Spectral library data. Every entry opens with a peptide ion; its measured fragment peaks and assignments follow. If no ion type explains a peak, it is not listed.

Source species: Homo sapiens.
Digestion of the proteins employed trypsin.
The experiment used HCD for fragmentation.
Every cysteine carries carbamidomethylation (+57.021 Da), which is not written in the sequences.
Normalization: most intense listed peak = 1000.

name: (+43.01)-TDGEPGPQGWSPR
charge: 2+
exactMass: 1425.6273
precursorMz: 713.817
mz_array: [1282.584,981.486,964.457,884.435,827.413,730.367,623.292,602.303,545.281,491.247,446.150,442.722,418.155,414.210,405.698,380.191,359.202,317.108,302.097,284.086,272.171,260.087,242.076,226.117,187.071]
intensity_array: [20,1000,23,103,89,18,27,111,29,946,38,27,15,122,12,57,138,212,125,29,68,59,106,14,94]
ann: ["y12","y9","y9-NH3","y8","y7","y6","internal PGPQGW","y5","y4","y9^2+","b4","y8^2+","a4","y7^2+","y7-NH3^2+","internal PGPQ","y3","b3","internal DGE","internal DGE-H2O","y2","b2","b2-H2O","internal PQ","internal GE"]
P(correct): 0.99

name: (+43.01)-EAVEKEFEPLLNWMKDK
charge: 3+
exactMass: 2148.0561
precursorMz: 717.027
mz_array: [1273.661,1215.590,1144.621,1127.597,1047.569,1005.455,989.013,988.429,987.447,980.506,977.459,953.995,953.496,934.485,917.460,903.962,894.958,876.413,839.439,821.400,804.373,803.390,775.392,729.343,712.313,711.359,707.356,659.679,628.329,572.814,564.301,551.758,534.257,521.276,503.231,472.205,467.745,438.272,432.171,414.215,411.204,406.162,390.236,387.189,372.225,369.178,343.162,324.229,315.167,301.130,300.156,277.119,273.135,262.140,260.143,258.145,244.130,244.093,240.135,229.119,228.135,211.144,183.150,173.056,171.113,159.092,147.113,145.061,143.118,130.086,129.103,120.081,102.055]
intensity_array: [54,161,686,90,243,735,202,95,45,38,37,168,124,799,84,230,81,243,179,1000,135,45,70,300,42,62,442,69,63,818,70,79,263,350,120,125,174,70,76,87,121,47,286,60,45,74,283,57,126,86,66,63,39,257,66,106,44,863,197,46,49,207,288,909,48,174,123,338,67,71,360,302,545]
ann: ["y10","b10","y9","y9-NH3","y8","b8","y16^2+","b8-NH3","b8-H2O","y16-NH3^2+","a8","y15^2+ 13C","y15^2+","y7","y7-NH3","y14^2+","y14-H2O^2+","b7","y13^2+","y6","y6-NH3","y6-H2O","y12^2+","b6","b6-NH3","precursor-NH3^3+","y5","y16^3+","y10-H2O^2+","y9^2+","y9-NH3^2+","b9^2+","internal EKEF","y4","b8^2+","b4","y7^2+","internal PLLN","internal NWM","internal LNW","y6^2+","internal EFE","y3","internal EKE","y3-H2O","internal EKE-H2O","b3","internal PLL","a3","internal NW","internal AVE","internal EF","internal NW-CO","y2","internal MK","internal EK","y2-H2O","b2","internal EK-H2O","internal VE","internal LN","internal PL","internal PL-CO","b1","internal AV","immonium W","y1","a1","internal AV-CO","y1-NH3","y1-H2O","immonium F","immonium E"]
P(correct): 0.99

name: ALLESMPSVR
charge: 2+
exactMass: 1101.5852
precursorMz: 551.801
mz_array: [918.474,805.384,787.377,676.345,589.313,458.272,441.245,330.165,298.212,243.134,227.175,215.139,199.180,185.128,175.119,157.133]
intensity_array: [380,625,138,1000,133,615,104,103,98,186,27,219,78,528,143,548]
ann: ["y8","y7","y7-H2O","y6","y5","y4","y4-NH3","y6-NH3^2+","b3","internal LE","internal LL","internal LE-CO","internal LL-CO","b2","y1","a2"]
P(correct): 0.99

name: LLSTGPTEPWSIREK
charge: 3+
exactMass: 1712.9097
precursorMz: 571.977
mz_array: [1242.637,1145.590,1044.547,915.505,818.452,800.921,781.410,744.877,744.378,735.871,735.373,700.862,650.338,641.828,632.378,621.828,613.308,513.768,458.257,432.257,385.171,357.178,328.149,314.207,310.140,227.175,201.124,199.181,199.109,189.087,183.113,181.097,171.113,171.076,161.092,159.091,159.076,155.081,147.113,141.066,130.086,129.102,127.087,102.055]
intensity_array: [30,41,59,703,66,97,41,601,586,71,54,143,378,34,143,214,43,32,137,53,49,151,53,42,46,352,112,1000,48,44,54,47,49,43,43,34,138,67,77,99,30,117,42,59]
ann: ["y10","y9","y8","y7","y6","y14^2+","b8-H2O","y13^2+ 13C","y13^2+","y13-NH3^2+","y13-H2O^2+","y12^2+","y11^2+","y11-NH3^2+","y5","y10^2+","y10-NH3^2+","y8-H2O^2+","y7^2+","y3","internal GPTE","internal TGPT","internal PTE","b3","internal PTE-H2O","b2","internal LS","a2","internal PT","internal ST","internal LS-H2O","internal PT-H2O","internal PT-CO","internal ST-H2O","internal ST-CO","immonium W","internal TG","internal GP","y1","internal TG-H2O","y1-NH3","y1-H2O","internal GP-CO","immonium E"]
P(correct): 0.99

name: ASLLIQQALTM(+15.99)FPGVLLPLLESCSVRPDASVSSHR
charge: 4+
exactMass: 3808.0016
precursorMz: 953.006
mz_array: [1333.722,1312.184,1238.648,1190.118,1112.073,1055.536,998.991,990.488,955.456,950.471,893.922,837.381,825.478,772.863,743.372,736.432,666.332,480.316,399.204,385.243,370.207,367.231,357.248,284.122,272.159,254.149,242.148,211.143,175.118,155.081,120.080]
intensity_array: [82,56,274,98,158,153,1000,52,66,69,96,112,45,67,107,49,56,38,27,130,36,70,64,105,54,171,26,38,60,50,48]
ann: ["b12","y24^2+","y23^2+","y22^2+","y20^2+","y19^2+","y18^2+","y18-NH3^2+","y9","y17^2+","y16^2+","y15^2+","b8","y14^2+","y7","b7-H2O","y18^3+","b5-H2O","y3","b4","internal IQQ","b4-H2O","a4","internal PDA","b3","b3-H2O","internal IQ","internal LP","y1","internal PG","immonium F"]
P(correct): 0.99

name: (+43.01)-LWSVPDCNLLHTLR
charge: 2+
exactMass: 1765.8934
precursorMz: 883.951
mz_array: [1424.728,1337.693,1238.629,1221.608,1220.631,1141.584,1026.549,866.515,805.902,797.887,797.391,752.474,712.867,669.351,639.394,619.818,610.816,600.243,526.310,513.780,511.265,430.208,412.197,402.214,389.249,343.176,288.202,274.119,256.107]
intensity_array: [73,52,1000,33,17,33,75,20,34,15,13,10,17,43,33,269,19,14,56,18,121,105,450,17,41,115,14,19,43]
ann: ["y12","y11","y10","y10-NH3","y10-H2O","y9","y8","y7","y13^2+","y13-NH3^2+ 13C","y13-NH3^2+","y6","y12^2+","y11^2+","y5","y10^2+","y10-H2O^2+","internal PDCNL","y4","y8^2+","b4-H2O","b3","b3-H2O","a3","y3","b2","y2","internal WS","internal WS-H2O"]
P(correct): 0.99